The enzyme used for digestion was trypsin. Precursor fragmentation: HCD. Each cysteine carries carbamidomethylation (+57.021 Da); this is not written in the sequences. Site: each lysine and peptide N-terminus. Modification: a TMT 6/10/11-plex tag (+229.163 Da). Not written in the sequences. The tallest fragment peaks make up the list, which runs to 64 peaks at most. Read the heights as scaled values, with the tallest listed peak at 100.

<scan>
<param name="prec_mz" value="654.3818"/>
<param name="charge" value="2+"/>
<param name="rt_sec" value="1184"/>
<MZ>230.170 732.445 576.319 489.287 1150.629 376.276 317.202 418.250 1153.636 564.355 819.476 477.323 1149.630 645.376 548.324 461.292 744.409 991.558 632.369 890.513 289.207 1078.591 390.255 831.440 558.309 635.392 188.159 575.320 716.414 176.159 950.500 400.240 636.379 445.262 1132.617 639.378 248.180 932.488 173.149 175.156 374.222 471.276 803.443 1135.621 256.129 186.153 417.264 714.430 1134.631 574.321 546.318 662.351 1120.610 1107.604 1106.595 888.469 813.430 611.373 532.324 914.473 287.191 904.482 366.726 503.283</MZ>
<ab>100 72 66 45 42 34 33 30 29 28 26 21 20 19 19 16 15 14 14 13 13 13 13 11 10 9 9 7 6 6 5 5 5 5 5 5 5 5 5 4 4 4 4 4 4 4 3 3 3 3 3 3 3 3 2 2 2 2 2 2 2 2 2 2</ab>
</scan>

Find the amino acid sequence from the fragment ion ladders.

The precursor at m/z 654.3818, charge 2+, has a neutral mass of 1306.749 Da.

y ions in order from the C-terminus, measured from water plus a proton (19.018):
y1 376.276: +357.258 = K(+229.16)
y2 477.323: +101.047 = T
y3 564.355: +87.032 = S
y4 635.392: +71.037 = A
y5 732.445: +97.053 = P
y6 819.476: +87.031 = S
y7 890.513: +71.037 = A
y8 991.558: +101.045 = T
Interval from the last y ion to the full peptide (MH+): 316.20 = S with the terminal +229.16

We read the b series from the N-terminus, starting from a proton (1.007):
b1 317.202: +316.195 = S with the terminal +229.16
b2 418.250: +101.048 = T
b3 489.287: +71.037 = A
b4 576.319: +87.032 = S
b6 744.409: +168.090 = tentatively A + P, order unknown
b7 831.440: +87.031 = S
b8 932.488: +101.048 = T
How far from the last b ion to MH+ minus water? 357.26 = K(+229.16)

The matching peptide is STASPASTK; 1306.750 Da is its calculated mass.

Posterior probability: 0.99
Assignments:
230.170	whole tag
256.129	internal ASP
289.207	a1
317.202	b1
366.726	y5^2
376.276	y1
390.255	a2
400.240	b2-18
418.250	b2
461.292	a3
471.276	b3-18
477.323	y2
489.287	b3
548.324	a4
558.309	b4-18
564.355	y3
576.319	b4
635.392	y4
645.376	precursor-18^2
714.430	y5-18
716.414	a6
732.445	y5
744.409	b6
803.443	a7
813.430	b7-18
819.476	y6
831.440	b7
890.513	y7
914.473	b8-18
932.488	b8
991.558	y8